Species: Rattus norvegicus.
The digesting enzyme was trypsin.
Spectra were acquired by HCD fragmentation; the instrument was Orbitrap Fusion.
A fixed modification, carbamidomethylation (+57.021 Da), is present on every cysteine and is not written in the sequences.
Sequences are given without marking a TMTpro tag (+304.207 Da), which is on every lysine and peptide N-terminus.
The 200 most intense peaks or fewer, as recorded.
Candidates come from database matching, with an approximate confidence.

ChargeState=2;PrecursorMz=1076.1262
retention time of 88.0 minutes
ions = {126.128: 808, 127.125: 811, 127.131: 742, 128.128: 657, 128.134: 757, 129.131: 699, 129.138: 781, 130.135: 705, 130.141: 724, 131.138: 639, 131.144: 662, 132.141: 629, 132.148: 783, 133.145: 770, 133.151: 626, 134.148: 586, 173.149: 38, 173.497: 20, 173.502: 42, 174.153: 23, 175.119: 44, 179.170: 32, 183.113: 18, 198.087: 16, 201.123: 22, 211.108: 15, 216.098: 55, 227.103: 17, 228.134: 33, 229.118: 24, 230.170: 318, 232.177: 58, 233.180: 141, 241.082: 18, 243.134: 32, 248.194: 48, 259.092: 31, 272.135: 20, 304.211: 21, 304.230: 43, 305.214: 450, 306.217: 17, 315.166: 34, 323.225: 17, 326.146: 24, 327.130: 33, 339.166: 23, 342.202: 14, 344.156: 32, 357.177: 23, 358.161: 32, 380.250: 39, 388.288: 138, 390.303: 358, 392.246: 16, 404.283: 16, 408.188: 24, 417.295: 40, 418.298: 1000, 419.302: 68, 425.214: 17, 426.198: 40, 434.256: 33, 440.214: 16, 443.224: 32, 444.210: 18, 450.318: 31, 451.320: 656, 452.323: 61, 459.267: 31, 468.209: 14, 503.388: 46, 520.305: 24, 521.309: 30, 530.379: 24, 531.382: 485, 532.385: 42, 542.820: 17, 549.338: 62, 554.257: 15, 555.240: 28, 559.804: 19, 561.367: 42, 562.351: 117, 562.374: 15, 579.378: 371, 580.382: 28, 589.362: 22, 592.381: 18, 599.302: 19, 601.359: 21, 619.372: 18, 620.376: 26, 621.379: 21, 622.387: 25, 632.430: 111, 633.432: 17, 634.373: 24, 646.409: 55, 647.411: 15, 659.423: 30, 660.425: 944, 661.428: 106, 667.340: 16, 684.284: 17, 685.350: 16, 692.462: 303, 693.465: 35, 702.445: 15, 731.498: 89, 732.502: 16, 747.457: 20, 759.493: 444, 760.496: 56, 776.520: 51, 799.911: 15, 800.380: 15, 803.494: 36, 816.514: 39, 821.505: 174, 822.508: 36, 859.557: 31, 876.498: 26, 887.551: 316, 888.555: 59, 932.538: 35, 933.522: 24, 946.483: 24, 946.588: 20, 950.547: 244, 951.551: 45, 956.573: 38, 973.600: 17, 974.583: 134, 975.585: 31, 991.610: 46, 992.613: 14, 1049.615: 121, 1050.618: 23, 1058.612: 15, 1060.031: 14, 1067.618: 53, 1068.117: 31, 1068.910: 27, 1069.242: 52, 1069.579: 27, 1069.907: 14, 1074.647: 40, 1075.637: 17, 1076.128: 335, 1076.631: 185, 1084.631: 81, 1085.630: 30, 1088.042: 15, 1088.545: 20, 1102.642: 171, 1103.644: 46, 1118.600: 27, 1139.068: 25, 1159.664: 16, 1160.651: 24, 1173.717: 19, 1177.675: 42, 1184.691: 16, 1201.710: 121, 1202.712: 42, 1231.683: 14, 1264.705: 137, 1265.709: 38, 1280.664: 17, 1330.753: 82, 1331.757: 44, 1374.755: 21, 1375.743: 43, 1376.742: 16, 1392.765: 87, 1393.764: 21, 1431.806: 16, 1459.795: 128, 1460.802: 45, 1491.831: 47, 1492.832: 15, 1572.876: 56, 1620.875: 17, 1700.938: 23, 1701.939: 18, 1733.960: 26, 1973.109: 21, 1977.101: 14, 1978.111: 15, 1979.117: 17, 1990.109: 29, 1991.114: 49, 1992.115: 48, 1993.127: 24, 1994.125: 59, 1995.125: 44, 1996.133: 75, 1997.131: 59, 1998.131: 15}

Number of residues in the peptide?
13 residues in total.

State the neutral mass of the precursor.
(m/z − 1.00728) × 2 = 2150.238 Da.

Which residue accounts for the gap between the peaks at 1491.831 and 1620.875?
The spacing comes out at 129.044. That corresponds to glutamate (E), residue mass 129.043.

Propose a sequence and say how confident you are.
LLEVQSQVEELQK [99%]

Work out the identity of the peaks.
126.128 (reporter) | 127.125 (reporter) | 127.131 (reporter) | 128.128 (reporter) | 128.134 (reporter) | 129.131 (reporter) | 129.138 (reporter) | 130.135 (reporter) | 130.141 (reporter) | 131.138 (reporter) | 131.144 (reporter) | 132.141 (reporter) | 132.148 (reporter) | 133.145 (reporter) | 133.151 (reporter) | 134.148 (reporter) | 198.087 (internal QS-H2O) | 201.123 (internal EV-CO) | 211.108 (internal EV-H2O) | 216.098 (internal QS) | 228.134 (internal VQ) | 229.118 (internal EV) | 241.082 (internal EE-H2O) | 243.134 (internal LE) | 259.092 (internal EE) | 305.214 (whole tag) | 306.217 (whole tag+i) | 315.166 (internal VQS) | 326.146 (internal QSQ-H2O) | 339.166 (internal EVQ-H2O) | 342.202 (internal LEV) | 344.156 (internal QSQ) | 357.177 (internal EVQ) | 358.161 (internal VEE) | 390.303 (a1) | 418.298 (b1) | 419.302 (b1+i) | 443.224 (internal VQSQ) | 444.210 (internal EVQS) | 451.320 (y1) | 452.323 (y1+i) | 503.388 (a2) | 531.382 (b2) | 532.385 (b2+i) | 561.367 (y2-H2O) | 562.351 (y2-NH3) | 562.374 (y2-H2O+i) | 579.378 (y2) | 580.382 (y2+i) | 632.430 (a3) | 633.432 (a3+i) | 660.425 (b3) | 661.428 (b3+i) | 692.462 (y3) | 693.465 (y3+i) | 731.498 (a4) | 732.502 (a4+i) | 759.493 (b4) | 760.496 (b4+i) | 803.494 (y4-H2O) | 821.505 (y4) | 822.508 (y4+i) | 859.557 (a5) | 887.551 (b5) | 888.555 (b5+i) | 932.538 (y5-H2O) | 933.522 (y5-NH3) | 946.588 (a6) | 950.547 (y5) | 951.551 (y5+i) | 956.573 (b6-H2O) | 974.583 (b6) | 975.585 (b6+i) | 1049.615 (y6) | 1050.618 (y6+i) | 1067.618 (prec-NH3²⁺) | 1068.117 (prec-NH3²⁺+i) | 1074.647 (a7) | 1076.128 (prec²⁺) | 1076.631 (prec²⁺+i) | 1084.631 (b7-H2O) | 1085.630 (b7-H2O+i) | 1102.642 (b7) | 1103.644 (b7+i) | 1159.664 (y7-H2O) | 1160.651 (y7-NH3) | 1173.717 (a8) | 1177.675 (y7) | 1184.691 (b8-NH3) | 1201.710 (b8) | 1202.712 (b8+i) | 1264.705 (y8) | 1265.709 (y8+i) | 1330.753 (b9) | 1331.757 (b9+i) | 1374.755 (y9-H2O) | 1375.743 (y9-NH3) | 1376.742 (y9-NH3+i) | 1392.765 (y9) | 1393.764 (y9+i) | 1431.806 (a10) | 1459.795 (b10) | 1460.802 (b10+i) | 1491.831 (y10) | 1492.832 (y10+i) | 1572.876 (b11) | 1620.875 (y11) | 1700.938 (b12) | 1701.939 (b12+i) | 1733.960 (y12)

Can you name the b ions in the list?
b1, b2, b3, b4, b5, b6, b7, b8, b9, b10, b11 and b12.